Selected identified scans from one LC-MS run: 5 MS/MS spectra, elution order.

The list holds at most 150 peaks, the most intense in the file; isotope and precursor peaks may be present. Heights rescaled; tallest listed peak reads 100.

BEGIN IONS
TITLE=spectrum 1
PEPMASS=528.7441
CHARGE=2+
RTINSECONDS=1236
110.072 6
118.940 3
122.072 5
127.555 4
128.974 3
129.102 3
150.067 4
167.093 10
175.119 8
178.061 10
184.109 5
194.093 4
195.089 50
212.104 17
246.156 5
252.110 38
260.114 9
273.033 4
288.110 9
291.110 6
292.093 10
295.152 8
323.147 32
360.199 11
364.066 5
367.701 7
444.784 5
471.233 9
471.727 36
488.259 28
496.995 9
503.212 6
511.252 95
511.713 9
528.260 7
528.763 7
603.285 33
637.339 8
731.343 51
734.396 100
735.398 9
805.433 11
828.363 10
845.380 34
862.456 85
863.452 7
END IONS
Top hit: NPNQDQNAR - very high
Peak identities: y6 (731.343), y8++ (471.727), y7 (845.380), y5 (603.285), y4 (488.259), b2 (212.104), y3 (360.199), y7-NH3 (828.363), y4-NH3 (471.233), y1 (175.119), a2 (184.109), y2 (246.156), b2-H2O (194.093)

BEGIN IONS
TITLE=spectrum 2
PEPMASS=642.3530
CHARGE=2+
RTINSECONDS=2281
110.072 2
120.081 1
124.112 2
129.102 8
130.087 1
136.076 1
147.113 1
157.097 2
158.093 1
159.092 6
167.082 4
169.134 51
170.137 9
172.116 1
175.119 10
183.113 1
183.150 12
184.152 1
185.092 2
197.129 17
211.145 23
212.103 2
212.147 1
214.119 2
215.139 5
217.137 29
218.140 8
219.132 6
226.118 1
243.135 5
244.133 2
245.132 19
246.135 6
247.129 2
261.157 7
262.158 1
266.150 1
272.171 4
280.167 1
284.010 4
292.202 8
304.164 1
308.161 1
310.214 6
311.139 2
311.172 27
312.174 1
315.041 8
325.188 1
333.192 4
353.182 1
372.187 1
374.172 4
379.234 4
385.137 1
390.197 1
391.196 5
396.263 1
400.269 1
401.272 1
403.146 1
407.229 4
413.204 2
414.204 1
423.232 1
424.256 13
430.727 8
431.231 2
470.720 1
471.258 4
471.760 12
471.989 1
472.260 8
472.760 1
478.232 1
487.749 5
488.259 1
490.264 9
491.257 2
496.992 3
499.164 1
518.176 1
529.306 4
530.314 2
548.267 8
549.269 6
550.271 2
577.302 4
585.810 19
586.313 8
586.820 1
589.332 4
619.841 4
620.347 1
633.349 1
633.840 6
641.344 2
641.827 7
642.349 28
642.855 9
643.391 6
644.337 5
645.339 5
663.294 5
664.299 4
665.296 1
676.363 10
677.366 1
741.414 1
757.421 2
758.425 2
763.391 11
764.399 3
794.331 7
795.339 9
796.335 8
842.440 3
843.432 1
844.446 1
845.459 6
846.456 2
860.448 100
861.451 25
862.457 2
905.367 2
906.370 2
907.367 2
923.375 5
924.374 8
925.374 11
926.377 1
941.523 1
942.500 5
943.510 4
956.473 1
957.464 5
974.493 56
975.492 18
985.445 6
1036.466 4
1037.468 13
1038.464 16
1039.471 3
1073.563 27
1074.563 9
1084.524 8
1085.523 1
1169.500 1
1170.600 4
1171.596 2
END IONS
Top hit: LPVNPSSVVSER - very high
Peak identities: y8 (860.448), y9 (974.493), int PV-CO (169.134), parent++ (642.349), int PVN (311.172), y10 (1073.563), y8 iso1 (861.451), b2 (211.145), y11++ (585.810), y9 iso1 (975.492), int PV (197.129), b4 (424.256), a2 (183.150), y7 (763.391), y1 (175.119), y6 (676.363), parent++ iso1 (642.855), y10 iso1 (1074.563), int PV-CO iso1 (170.137), y4 (490.264), y11++ iso1 (586.313), y8++ (430.727), b3-H2O (292.202), b3 (310.214), parent-NH3++ (633.840), y3 (391.196), y9++ (487.749), y9-NH3 (957.464), y5 (589.332), b4-NH3 (407.229), int PS-H2O (167.082), y11-NH3++ (577.302), y7 iso1 (764.399), y8-H2O (842.440), int PS (185.092), y8 iso2 (862.457), int NP (212.103), int PS-CO (157.097), int VN (214.119), y8++ iso1 (431.231), y9-H2O (956.473), a4 (396.263), parent-H2O++ (633.349), int PVN iso1 (312.174), b2 iso1 (212.147), y6 iso1 (677.366), a2 iso1 (184.152), y11++ iso2 (586.820), y2 (304.164), y1-NH3 (158.093)

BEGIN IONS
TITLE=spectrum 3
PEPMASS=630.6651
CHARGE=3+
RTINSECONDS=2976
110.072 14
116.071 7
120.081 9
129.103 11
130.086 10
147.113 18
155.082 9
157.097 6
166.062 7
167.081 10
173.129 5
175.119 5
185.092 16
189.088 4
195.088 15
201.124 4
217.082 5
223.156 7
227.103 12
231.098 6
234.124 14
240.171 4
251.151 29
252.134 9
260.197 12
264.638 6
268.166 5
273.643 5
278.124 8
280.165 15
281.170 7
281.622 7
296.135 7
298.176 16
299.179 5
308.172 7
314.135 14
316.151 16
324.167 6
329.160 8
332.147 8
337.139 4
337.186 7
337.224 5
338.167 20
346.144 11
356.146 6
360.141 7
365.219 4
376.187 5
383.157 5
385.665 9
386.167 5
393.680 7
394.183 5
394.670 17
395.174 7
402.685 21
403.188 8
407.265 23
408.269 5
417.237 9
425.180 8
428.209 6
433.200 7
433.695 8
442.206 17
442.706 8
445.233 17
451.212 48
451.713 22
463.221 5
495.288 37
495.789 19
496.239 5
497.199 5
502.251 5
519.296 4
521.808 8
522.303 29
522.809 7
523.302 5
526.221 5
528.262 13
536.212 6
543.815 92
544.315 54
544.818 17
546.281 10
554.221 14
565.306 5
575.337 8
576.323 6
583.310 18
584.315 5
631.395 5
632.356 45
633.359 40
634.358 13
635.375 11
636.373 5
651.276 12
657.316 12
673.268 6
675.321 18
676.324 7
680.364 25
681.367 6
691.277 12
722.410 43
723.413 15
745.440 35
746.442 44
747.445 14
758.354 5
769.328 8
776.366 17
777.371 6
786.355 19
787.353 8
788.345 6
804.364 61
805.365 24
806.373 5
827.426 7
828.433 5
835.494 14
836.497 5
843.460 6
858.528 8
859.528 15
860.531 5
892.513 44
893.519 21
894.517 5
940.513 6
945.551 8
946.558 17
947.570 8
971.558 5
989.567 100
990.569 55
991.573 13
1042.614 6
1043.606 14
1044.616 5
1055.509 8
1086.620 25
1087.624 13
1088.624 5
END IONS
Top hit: LHGHTEEPPGLSLDFLK - very high
Peak identities: y9 (989.567), y10++ (543.815), b7 (804.364), y9 iso1 (990.569), y10++ iso1 (544.315), b8++ (451.212), y8 (892.513), y6 (722.410), y9++ (495.288), b2 (251.151), y10 (1086.620), b7 iso1 (805.365), y3 (407.265), b8++ iso1 (451.713), y8 iso1 (893.519), b7++ (402.685), b6++ (338.167), b7-H2O (786.355), y9++ iso1 (495.789), int PGLSLD (583.310), b6 (675.321), y1 (147.113), b4 (445.233), b8-H2O++ (442.206), a7 (776.366), y10++ iso2 (544.818), int SLD (316.151), int HG (195.088), y6 iso1 (723.413), imm(H) (110.072), y7 (835.494), y9 iso2 (991.573), y10 iso1 (1087.624), y2 (260.197), int EP (227.103), b6-H2O (657.316), y5 (635.375), y1-H2O (129.103), b5 (546.281), y1-NH3 (130.086), a4 (417.237), int PPG (252.134), int PG (155.082), imm(F) (120.081), b6-H2O++ (329.160), int GHTE (425.180), int GHT-H2O (278.124), b7++ iso1 (403.188), int HGH (332.147), b8-H2O++ iso1 (442.706), b7-H2O iso1 (787.353), b6 iso1 (676.324), int TEE (360.141), b7-H2O++ (393.680), b3 (308.172), int GHT (296.135), a2 (223.156), a7 iso1 (777.371), int TE (231.098), int EEP (356.146), b5-H2O++ (264.638), int SLDF (463.221), y9-H2O (971.558), int PGL (268.166), int PGLSLD iso1 (584.315), y8 iso2 (894.517), y10 iso2 (1088.624), int LS-CO (173.129), b7 iso2 (806.373), y7 iso1 (836.497), b7-H2O++ iso1 (394.183), int HTEE (497.199), y3 iso1 (408.269), int LDF (376.187), y5 iso1 (636.373), b5++ (273.643), int PPGL (365.219), int LS (201.124)

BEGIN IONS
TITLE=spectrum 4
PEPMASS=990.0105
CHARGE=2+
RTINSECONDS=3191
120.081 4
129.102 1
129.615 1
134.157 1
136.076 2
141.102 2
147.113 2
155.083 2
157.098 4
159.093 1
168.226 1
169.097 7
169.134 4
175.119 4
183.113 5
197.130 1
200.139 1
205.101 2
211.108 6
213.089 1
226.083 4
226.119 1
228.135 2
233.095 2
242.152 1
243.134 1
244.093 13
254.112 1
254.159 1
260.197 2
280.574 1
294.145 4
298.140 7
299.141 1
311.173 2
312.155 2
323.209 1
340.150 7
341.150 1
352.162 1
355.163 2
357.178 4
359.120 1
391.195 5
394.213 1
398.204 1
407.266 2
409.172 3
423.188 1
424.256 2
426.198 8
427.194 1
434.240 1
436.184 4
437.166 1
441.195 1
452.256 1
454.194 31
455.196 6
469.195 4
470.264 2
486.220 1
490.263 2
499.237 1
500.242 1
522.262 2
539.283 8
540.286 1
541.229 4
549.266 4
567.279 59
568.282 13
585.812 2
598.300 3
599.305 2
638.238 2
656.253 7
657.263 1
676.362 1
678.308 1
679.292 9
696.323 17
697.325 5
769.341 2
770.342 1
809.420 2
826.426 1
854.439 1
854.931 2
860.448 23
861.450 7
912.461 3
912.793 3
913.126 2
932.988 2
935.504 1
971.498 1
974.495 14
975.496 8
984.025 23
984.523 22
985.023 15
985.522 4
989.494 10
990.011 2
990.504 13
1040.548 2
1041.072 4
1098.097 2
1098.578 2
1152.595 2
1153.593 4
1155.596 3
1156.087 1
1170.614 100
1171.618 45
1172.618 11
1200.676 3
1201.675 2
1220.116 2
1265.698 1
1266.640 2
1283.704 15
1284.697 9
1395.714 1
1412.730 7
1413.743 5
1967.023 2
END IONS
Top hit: [Gln->pyro-Glu]-QVENLELPVNPSSVVSER - very high
Peak identities: y11 (1170.614), b5 (567.279), y11 iso1 (1171.618), b4 (454.194), y8 (860.448), b6 (696.323), y12 (1283.704), y9 (974.495), int EN (244.093), b5 iso1 (568.282), y11 iso2 (1172.618), y12 iso1 (1284.697), b6-NH3 (679.292), a5 (539.283), a4 (426.198), y9 iso1 (975.496), b3 (340.150), y13 (1412.730), y8 iso1 (861.450), b2 (211.108), b4 iso1 (455.196), y13 iso1 (1413.743), y3 (391.195), b6 iso1 (697.325), a2 (183.113), y1 (175.119), int PV-CO (169.134), int ENL (357.178), b5-H2O (549.266), y11-NH3 (1153.593), b4-H2O (436.184), int EN-H2O (226.083), int NLEL (470.264), y11++ (585.812), int PVN (311.173), y11-H2O (1152.595), int NL (228.135), parent++ (990.011), int LPVN (424.256), y4 (490.263), a3 (312.155), int LE (243.134), y6 (676.362), y12-H2O (1265.698), y13-NH3 (1395.714), int VNPS (398.204), b3 iso1 (341.150), b6-H2O (678.308), int ENLE (486.220), b4-NH3 (437.166), int PV (197.130), a5 iso1 (540.286), int NL-CO (200.139)

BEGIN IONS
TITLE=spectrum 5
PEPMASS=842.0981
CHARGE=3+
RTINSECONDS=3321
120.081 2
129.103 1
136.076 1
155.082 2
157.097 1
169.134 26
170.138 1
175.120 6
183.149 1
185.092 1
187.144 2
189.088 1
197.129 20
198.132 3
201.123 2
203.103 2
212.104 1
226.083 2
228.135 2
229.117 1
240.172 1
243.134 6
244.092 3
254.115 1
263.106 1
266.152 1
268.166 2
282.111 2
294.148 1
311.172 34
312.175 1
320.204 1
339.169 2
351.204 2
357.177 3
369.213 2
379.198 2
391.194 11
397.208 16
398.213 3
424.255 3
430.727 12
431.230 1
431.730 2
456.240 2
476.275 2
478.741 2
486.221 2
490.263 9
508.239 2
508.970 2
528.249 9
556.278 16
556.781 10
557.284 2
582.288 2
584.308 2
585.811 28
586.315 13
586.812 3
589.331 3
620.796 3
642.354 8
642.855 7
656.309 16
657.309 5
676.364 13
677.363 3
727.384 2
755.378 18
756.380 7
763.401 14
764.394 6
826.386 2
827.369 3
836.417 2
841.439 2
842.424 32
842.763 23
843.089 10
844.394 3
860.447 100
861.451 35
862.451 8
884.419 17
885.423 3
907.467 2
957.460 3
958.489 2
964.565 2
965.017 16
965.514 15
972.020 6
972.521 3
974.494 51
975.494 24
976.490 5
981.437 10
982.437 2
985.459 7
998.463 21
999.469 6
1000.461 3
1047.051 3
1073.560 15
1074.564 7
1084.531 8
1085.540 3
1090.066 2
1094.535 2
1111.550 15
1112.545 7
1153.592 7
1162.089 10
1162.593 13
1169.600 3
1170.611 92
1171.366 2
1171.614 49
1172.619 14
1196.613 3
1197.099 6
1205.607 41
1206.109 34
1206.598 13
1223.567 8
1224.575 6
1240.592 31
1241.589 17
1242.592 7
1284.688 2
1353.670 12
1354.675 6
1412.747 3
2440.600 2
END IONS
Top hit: PGIEMQVENLELPVNPSSVVSER with an M+1 precursor - high
Peak identities: y8 (860.447), y11 (1170.611), y9 (974.494), y11 iso1 (1171.614), y8 iso1 (861.451), int PVN (311.172), b11 (1240.592), y11++ (585.811), int PV-CO (169.134), y9 iso1 (975.494), b9 (998.463), int PV (197.129), b7 (755.378), b11 iso1 (1241.589), b8 (884.419), b6 (656.309), b4 (397.208), y10 (1073.560), b10 (1111.550), y7 (763.401), y11 iso2 (1172.619), y6 (676.364), y11++ iso1 (586.315), b12 (1353.670), y8++ (430.727), y3 (391.194), b9-NH3 (981.437), y4 (490.263), b5 (528.249), y12++ (642.354), b11-NH3 (1223.567), y8 iso2 (862.451), y12++ iso1 (642.855), b7 iso1 (756.380), b11 iso2 (1242.592), b10 iso1 (1112.545), y10 iso1 (1074.564), y11-NH3 (1153.592), b9 iso1 (999.469), b12 iso1 (1354.675), y1 (175.120), int IE (243.134), b11-NH3 iso1 (1224.575), b6 iso1 (657.309), y9 iso2 (976.490), y13 (1412.747), y5 (589.331), b8 iso1 (885.423), int EN (244.092), int LPVN (424.255), b4 iso1 (398.213), int QVE (357.177), y6 iso1 (677.363), int PV iso1 (198.132), y11++ iso2 (586.812), y9-NH3 (957.460), b9-NH3 iso1 (982.437), b4-H2O (379.198), int QV (228.135), b3 (268.166), int ENLE (486.221), a7 (727.384), b2 (155.082), a4 (369.213), int EN-H2O (226.083), int PVNPSS (582.288), y9-H2O++ (478.741), int VE-CO (201.123), int QVE-H2O (339.169), y8++ iso1 (431.230), int VE (229.117), int PVN iso1 (312.175), a3 (240.172), int PS (185.092), int PV-CO iso1 (170.138), int NP (212.104), int PS-CO (157.097)

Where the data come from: The sample was obtained from Homo sapiens. These are HCD spectra.